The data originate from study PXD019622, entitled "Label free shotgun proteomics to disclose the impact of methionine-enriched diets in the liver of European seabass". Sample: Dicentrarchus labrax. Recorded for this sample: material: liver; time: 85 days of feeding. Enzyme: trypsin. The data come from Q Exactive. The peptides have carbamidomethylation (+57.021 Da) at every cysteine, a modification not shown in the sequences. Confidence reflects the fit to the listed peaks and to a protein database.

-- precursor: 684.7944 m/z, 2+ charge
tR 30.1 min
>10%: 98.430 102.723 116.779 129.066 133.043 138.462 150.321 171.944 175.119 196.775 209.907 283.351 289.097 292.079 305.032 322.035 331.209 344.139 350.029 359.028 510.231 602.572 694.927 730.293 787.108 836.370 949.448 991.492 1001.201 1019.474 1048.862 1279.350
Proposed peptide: AGCMIGNSSCGVR
Estimated confidence: very high, 99%
PTMs: only the fixed ones
Monoisotopic mass: 1367.5744 Da
Error: -0.1 ppm
Explained intensity: 41%
Backbone bonds with an ion: 6 of 12
Observed mass: 1367.574 Da
Fragment annotation:
175.119 y1
331.209 y3
836.370 y8
949.448 y9
129.066 b2
289.097 b3
133.043 Imm-C(cam)